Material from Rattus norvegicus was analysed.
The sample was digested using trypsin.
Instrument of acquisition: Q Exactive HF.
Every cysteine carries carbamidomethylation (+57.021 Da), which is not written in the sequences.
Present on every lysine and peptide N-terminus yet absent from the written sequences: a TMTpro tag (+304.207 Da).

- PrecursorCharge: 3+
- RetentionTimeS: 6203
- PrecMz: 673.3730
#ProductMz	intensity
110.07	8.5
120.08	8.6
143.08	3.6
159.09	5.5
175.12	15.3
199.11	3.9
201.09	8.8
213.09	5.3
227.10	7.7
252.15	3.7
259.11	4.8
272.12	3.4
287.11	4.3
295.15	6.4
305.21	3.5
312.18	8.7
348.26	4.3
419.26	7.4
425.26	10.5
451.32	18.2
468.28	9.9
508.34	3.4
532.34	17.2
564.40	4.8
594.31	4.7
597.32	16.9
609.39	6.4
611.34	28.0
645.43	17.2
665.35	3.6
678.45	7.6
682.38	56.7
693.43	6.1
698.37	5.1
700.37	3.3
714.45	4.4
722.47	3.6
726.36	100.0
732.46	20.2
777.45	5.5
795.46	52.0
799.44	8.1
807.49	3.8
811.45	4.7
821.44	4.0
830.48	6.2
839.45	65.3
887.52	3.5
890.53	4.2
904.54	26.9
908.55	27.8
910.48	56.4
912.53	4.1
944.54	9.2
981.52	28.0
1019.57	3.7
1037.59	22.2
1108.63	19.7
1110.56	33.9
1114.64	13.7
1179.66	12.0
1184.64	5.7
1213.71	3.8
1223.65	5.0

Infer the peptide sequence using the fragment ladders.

With a charge of 3+, the precursor at m/z 673.3730 amounts to 2017.097 Da as a neutral molecule.

Reading from the C-terminal end, the y series starts at water plus a proton (19.018):
y1 175.12: +156.10 = R
y2 312.18: +137.06 = H
y3 425.26: +113.08 = L/I
y4 611.34: +186.08 = W
y5 682.38: +71.04 = A
y6 795.46: +113.08 = L/I
y7 908.55: +113.09 = L/I
y8 1037.59: +129.04 = E
y9 1108.63: +71.04 = A
y10 1179.66: +71.03 = A
From the final y ion to the whole peptide (MH+): 838.44 = a gap, not read here

b ladder (N-terminus first), start = proton (1.007):
b1 468.28: +467.27 = Y with the terminal +304.21
b2 597.32: +129.04 = E
b3 726.36: +129.04 = E
b4 839.45: +113.09 = L/I
b5 910.48: +71.03 = A
b6 981.52: +71.04 = A
b7 1110.56: +129.04 = E
b8 1223.65: +113.09 = L/I

The spectrum matches YEELAAELLAWIHR, whose calculated mass is 2017.096 Da. Caveat: nothing in these steps tells L from I.

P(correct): 99%
Matched peaks:
m/z 175.12: y1
m/z 312.18: y2
m/z 425.26: y3
m/z 611.34: y4
m/z 682.38: y5
m/z 795.46: y6
m/z 908.55: y7
m/z 1037.59: y8
m/z 1108.63: y9
m/z 1179.66: y10
m/z 468.28: b1
m/z 597.32: b2
m/z 726.36: b3
m/z 839.45: b4
m/z 910.48: b5
m/z 981.52: b6
m/z 1110.56: b7
m/z 1223.65: b8
m/z 295.15: y2-NH3
m/z 594.31: y4-NH3
m/z 665.35: y5-NH3
m/z 1019.57: y8-H2O
m/z 821.44: b4-H2O
m/z 698.37: a3
m/z 811.45: a4
m/z 143.08: int(AA)
m/z 201.09: int(AE)
m/z 272.12: int(AAE)
m/z 110.07: imm. H
m/z 159.09: imm. W
m/z 305.21: intact tag